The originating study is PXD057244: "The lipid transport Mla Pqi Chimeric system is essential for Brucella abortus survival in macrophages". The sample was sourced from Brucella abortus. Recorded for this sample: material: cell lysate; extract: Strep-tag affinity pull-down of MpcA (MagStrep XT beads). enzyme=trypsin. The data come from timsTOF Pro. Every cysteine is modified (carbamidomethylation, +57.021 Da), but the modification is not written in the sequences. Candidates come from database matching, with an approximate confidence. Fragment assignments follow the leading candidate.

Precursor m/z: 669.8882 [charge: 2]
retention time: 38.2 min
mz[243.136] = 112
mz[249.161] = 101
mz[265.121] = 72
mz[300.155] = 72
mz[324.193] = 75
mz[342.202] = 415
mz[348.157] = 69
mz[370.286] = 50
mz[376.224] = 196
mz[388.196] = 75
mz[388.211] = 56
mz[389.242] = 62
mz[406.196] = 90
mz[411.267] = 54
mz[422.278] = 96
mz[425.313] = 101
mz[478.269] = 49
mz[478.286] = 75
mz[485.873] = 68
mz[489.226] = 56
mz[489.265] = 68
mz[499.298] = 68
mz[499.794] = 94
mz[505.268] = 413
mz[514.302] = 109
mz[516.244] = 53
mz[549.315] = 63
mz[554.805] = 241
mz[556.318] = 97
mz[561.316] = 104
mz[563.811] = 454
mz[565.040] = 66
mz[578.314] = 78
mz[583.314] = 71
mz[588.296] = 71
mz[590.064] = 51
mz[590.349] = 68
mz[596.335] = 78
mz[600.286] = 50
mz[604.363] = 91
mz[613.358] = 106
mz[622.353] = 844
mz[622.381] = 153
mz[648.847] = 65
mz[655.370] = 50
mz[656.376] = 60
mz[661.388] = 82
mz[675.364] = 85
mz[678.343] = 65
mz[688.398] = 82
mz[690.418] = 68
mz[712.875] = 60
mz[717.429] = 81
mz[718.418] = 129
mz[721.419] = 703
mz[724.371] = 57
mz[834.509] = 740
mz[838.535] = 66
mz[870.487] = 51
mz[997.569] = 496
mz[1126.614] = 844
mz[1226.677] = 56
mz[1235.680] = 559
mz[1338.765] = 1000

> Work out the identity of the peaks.
- 1338.765: p
- 622.353: y5
- 1126.614: y9
- 834.509: y7
- 721.419: y6
- 997.569: y8
- 563.811: y9 2+
- 342.202: b3
- 505.268: b4
- 554.805: y9-H2O 2+
- 376.224: int. YLV
- 422.278: y3
- 406.196: int. EYL
- 717.429: b6
- 324.193: b3-H2O
- 300.155: int. VAE
- 348.157: int. AEF
- 499.298: y8 2+

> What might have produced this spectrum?
LVEYLVAEFKK, 99%

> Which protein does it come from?
Chaperone protein DnaK (dnaK, Q57AD7), residues 231 to 241.

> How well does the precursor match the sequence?
We calculate m/z 669.8870, so the error is +1.8 ppm.

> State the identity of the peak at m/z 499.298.
m/z 499.298 corresponds to y8 2+, i.e. the last 8 residues (YLVAEFKK), charge 2+.